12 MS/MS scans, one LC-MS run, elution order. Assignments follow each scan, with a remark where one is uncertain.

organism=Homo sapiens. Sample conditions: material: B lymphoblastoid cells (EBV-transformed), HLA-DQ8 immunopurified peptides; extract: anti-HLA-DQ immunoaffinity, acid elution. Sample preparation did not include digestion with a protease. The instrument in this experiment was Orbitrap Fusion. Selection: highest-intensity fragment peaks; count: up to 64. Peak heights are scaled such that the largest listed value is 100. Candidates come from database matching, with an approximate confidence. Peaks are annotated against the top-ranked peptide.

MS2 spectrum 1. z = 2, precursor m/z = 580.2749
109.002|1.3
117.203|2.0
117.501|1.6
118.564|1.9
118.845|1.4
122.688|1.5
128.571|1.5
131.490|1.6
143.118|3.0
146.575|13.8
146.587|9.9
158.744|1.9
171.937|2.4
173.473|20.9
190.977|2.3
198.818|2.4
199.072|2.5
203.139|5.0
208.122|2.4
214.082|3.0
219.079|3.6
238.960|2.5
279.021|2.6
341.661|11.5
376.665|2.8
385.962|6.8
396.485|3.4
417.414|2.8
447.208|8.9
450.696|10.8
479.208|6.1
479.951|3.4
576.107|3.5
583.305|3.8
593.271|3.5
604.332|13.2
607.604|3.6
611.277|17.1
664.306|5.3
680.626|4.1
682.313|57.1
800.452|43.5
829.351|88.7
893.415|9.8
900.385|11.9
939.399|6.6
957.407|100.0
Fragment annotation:
  203.139 y2
  611.277 b6
  682.313 b7
  341.661 b7++
  829.351 b8
  900.385 b9
  450.696 b9++
  957.407 b10
  479.208 b10++
  593.271 b6-H2O
  664.306 b7-H2O
  939.399 b10-H2O
  219.079 internal AM[Oxidation]
Peptide: HSVDTAAM[Oxidation]AGLA
Confidence: highly likely
Runners-up: n/a
Modifications: oxidation on M8; Theoretical neutral mass: 1158.5339 Da; Bond coverage: 5 of 11; Organism: Homo sapiens

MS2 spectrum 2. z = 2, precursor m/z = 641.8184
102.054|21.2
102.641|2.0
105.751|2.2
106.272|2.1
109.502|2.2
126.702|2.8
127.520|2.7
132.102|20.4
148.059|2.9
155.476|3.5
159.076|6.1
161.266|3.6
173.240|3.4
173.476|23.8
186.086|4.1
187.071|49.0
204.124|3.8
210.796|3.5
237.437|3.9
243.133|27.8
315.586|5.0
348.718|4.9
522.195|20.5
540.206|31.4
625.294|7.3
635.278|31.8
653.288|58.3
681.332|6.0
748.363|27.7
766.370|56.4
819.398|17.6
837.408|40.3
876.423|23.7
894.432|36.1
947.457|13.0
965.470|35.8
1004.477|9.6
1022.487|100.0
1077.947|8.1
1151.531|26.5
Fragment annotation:
  132.102 y1
  540.206 b5
  653.288 b6
  766.370 b7
  837.408 b8
  894.432 b9
  965.470 b10
  1022.487 b11
  1151.531 b12
  243.133 y2-H2O
  522.195 b5-H2O
  635.278 b6-H2O
  748.363 b7-H2O
  819.398 b8-H2O
  876.423 b9-H2O
  947.457 b10-H2O
  1004.477 b11-H2O
  102.054 a1
  625.294 a6
  159.076 internal GE-CO
  186.086 internal GAG
  187.071 internal GE
Peptide: ESGEHIIAGAGEL
Confidence: almost certain
Runners-up: n/a
Modifications: none; Theoretical neutral mass: 1281.6201 Da; Bond coverage: 8 of 12; Organism: Homo sapiens

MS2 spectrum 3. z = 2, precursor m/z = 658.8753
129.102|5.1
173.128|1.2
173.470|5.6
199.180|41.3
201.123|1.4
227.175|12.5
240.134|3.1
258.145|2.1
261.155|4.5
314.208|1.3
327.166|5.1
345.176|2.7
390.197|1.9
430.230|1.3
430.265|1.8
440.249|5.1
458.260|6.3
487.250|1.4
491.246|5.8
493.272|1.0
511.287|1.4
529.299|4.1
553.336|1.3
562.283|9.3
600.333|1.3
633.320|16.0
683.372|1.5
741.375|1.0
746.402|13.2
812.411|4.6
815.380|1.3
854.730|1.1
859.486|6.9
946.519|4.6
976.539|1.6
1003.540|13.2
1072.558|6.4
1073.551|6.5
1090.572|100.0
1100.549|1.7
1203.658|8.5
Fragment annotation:
  261.155 y2
  390.197 y3
  491.246 y4
  562.283 y5
  633.320 y6
  746.402 y7
  859.486 y8
  946.519 y9
  1003.540 y10
  1090.572 y11
  1203.658 y12
  227.175 b2
  314.208 b3
  458.260 b5
  493.272 y10-H2O++
  1072.558 y11-H2O
  1073.551 y11-NH3
  440.249 b5-H2O
  553.336 b6-H2O
  199.180 a2
  430.265 a5
  173.128 internal IS-CO
  201.123 internal IS
  240.134 internal EK-H2O
  258.145 internal EK
  345.176 internal ISGS
  430.230 internal ATEK
Peptide: IISGSLLAATEKN
Confidence: almost certain
Runners-up: n/a
Modifications: none; Theoretical neutral mass: 1315.7347 Da; Bond coverage: 11 of 12; Organism: Homo sapiens

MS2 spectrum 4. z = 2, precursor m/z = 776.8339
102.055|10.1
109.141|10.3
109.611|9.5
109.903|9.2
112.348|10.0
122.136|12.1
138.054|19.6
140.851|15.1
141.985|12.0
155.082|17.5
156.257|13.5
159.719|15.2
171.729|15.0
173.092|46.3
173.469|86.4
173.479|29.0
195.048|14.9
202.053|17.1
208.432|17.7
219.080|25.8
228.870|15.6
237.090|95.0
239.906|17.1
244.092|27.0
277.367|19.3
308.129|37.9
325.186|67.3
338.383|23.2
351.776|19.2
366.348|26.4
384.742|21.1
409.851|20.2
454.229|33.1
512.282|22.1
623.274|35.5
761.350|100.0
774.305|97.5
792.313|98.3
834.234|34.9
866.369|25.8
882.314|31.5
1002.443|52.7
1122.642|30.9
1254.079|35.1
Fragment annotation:
  237.090 y2
  308.129 y3
  761.350 y7
  155.082 b2
  792.313 b9
  1002.443 b11
  173.092 y2-CH4SO
  219.080 y2-H2O
  774.305 b9-H2O
  325.186 internal PLN
  454.229 internal PLNE
  102.055 imm E
Peptide: GPYGSGDSAPLNEAM[Oxidation]A
Confidence: highly likely
Runners-up: n/a
Modifications: oxidation on M15; Theoretical neutral mass: 1551.6511 Da; Bond coverage: 5 of 15; Organism: Homo sapiens

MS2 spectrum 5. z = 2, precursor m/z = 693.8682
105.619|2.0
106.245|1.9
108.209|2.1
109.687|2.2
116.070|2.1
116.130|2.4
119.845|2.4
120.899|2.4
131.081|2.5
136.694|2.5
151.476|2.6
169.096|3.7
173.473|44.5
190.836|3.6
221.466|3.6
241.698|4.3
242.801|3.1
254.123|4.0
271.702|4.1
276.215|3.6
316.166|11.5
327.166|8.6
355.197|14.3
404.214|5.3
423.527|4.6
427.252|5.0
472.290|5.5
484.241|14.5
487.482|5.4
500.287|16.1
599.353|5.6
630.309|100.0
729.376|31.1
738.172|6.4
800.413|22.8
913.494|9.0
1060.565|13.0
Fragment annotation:
  404.214 y3
  630.309 y5
  729.376 y6
  800.413 y7
  913.494 y8
  1060.565 y9
  327.166 b4
  131.081 a2
  169.096 internal PA
  316.166 internal PAF
  355.197 internal PEK
  484.241 internal PEKE
  500.287 internal PAFLA
  599.353 internal PAFLAV
Peptide: ASPAFLAVPEKEQ
Confidence: almost certain
Runners-up: n/a
Modifications: none; Theoretical neutral mass: 1385.7191 Da; Bond coverage: 6 of 12; Organism: Bos taurus

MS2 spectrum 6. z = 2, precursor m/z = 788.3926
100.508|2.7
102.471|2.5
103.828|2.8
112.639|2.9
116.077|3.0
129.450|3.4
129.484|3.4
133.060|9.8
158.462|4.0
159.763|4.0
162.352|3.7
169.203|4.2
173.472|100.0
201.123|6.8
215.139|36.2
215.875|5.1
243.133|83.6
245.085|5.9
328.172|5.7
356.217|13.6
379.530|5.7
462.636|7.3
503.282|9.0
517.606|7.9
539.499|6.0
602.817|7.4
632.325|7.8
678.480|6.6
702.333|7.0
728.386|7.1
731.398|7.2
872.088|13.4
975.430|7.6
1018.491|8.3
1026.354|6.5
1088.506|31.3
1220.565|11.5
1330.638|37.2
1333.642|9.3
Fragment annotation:
  133.060 y1
  503.282 y4
  632.325 y5
  731.398 y6
  1018.491 y9
  1220.565 y11
  1333.642 y12
  243.133 b2
  356.217 b3
  1330.638 b12
  215.139 a2
  201.123 internal IS
Peptide: IEISDASEVEKEIN
Confidence: almost certain
Runners-up: n/a
Modifications: none; Theoretical neutral mass: 1574.7675 Da; Bond coverage: 8 of 13; Organism: Homo sapiens

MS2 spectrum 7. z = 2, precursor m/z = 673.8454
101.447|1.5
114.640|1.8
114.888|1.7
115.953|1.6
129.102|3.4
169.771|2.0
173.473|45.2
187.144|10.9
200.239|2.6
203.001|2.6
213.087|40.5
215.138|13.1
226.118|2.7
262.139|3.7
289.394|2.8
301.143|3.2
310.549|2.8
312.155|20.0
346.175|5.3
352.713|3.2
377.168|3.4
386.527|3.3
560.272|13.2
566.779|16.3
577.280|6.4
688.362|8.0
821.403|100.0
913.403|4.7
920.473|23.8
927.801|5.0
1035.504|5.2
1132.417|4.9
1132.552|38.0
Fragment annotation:
  262.139 y2
  377.168 y3
  577.280 y5
  821.403 y7
  920.473 y8
  1035.504 y9
  1132.552 y10
  566.779 y10++
  215.138 b2
  187.144 a2
  213.087 internal PD
  312.155 internal PDV
  346.175 internal PFT
  560.272 internal PFTVD
  688.362 internal PFTVDK
Peptide: ITPDVPFTVDKD
Confidence: almost certain
Runners-up: n/a
Modifications: none; Theoretical neutral mass: 1345.6765 Da; Bond coverage: 7 of 11; Organism: Homo sapiens

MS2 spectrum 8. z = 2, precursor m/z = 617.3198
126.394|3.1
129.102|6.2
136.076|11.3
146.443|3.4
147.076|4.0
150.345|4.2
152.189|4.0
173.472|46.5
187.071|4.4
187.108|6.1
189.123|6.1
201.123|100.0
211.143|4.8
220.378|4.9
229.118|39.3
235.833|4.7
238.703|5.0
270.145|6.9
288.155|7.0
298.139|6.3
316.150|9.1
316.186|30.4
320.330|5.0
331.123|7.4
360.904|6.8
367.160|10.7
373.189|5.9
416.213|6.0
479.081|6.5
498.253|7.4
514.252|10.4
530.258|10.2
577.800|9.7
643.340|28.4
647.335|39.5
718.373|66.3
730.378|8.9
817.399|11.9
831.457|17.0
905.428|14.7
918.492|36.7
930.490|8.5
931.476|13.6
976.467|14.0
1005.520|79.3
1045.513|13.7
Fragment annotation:
  189.123 y2
  647.335 y7
  718.373 y8
  831.457 y9
  918.492 y10
  1005.520 y11
  229.118 b2
  316.150 b3
  931.476 b9
  1045.513 b11
  298.139 b3-H2O
  498.253 b5-H2O
  514.252 b11-H2O++
  201.123 a2
  288.155 a3
  187.071 internal EG
  331.123 internal SEGG
  416.213 internal AKSE
Peptide: DLSSLAKSEGGLG
Confidence: almost certain
Runners-up: n/a
Modifications: none; Theoretical neutral mass: 1232.6248 Da; Bond coverage: 7 of 12; Organism: Homo sapiens

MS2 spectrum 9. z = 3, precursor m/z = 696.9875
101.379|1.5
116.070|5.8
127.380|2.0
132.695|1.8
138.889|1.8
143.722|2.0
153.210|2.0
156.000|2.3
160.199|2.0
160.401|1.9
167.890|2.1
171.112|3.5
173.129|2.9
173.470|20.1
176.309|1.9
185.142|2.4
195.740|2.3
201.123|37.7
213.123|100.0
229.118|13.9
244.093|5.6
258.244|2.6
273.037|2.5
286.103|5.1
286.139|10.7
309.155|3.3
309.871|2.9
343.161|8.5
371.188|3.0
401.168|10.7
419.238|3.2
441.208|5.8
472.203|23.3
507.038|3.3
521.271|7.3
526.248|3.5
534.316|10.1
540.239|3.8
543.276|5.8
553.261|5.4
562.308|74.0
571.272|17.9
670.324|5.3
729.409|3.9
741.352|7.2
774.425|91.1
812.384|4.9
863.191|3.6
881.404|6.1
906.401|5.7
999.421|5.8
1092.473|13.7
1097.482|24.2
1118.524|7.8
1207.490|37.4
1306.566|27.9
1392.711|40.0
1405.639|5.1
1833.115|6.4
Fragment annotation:
  116.070 y1
  213.123 y2
  521.271 y5
  774.425 y7
  1118.524 y10
  229.118 b2
  286.139 b3
  401.168 b4
  472.203 b5
  571.272 b6
  309.155 y3-H2O
  553.261 b6-H2O
  201.123 a2
  543.276 a6
  171.112 internal LG
  244.093 internal EN
  343.161 internal GDAV
  562.308 internal PRPPN
Peptide: DLGDAVVDGENDDPRPPNPP
Confidence: almost certain
Runners-up: n/a
Modifications: none; Theoretical neutral mass: 2087.9396 Da; Bond coverage: 10 of 19; Organism: Homo sapiens

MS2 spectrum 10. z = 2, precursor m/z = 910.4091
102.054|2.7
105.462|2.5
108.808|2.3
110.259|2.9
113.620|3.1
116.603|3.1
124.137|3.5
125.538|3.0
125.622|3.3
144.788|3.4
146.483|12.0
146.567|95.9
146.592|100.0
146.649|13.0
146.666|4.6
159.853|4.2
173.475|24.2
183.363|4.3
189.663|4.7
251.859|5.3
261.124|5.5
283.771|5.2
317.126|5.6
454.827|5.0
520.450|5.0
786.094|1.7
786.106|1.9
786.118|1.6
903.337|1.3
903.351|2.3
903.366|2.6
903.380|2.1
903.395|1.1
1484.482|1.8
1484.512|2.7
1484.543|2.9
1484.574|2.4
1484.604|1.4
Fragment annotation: nothing assigned
Peptide: no peptide assigned

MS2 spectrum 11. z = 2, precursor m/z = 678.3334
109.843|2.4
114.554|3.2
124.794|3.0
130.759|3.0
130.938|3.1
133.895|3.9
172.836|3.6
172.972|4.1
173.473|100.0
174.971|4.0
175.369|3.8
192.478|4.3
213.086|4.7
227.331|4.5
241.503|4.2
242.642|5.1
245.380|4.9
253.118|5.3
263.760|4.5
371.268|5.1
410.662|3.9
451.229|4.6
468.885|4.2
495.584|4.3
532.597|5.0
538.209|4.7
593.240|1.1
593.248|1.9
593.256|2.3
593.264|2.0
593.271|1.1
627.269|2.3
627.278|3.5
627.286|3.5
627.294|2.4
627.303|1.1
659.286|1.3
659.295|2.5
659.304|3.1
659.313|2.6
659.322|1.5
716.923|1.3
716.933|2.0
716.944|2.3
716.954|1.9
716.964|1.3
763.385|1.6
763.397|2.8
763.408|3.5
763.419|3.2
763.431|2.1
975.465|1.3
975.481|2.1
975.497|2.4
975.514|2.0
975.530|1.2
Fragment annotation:
  253.118 y2
  593.256 y5
  451.229 b6
  763.408 b10
  975.497 b12
Peptide: GPGPAAGAALPDQSF
Confidence: about even
Runners-up: n/a

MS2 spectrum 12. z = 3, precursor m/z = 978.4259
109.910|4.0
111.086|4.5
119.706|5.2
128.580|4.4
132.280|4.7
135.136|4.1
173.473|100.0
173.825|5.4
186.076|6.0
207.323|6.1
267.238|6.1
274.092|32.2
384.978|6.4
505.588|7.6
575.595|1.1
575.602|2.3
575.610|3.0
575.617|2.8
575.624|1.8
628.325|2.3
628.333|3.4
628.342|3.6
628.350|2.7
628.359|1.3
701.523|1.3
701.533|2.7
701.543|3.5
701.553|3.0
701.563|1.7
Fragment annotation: nothing assigned
Peptide: no peptide assigned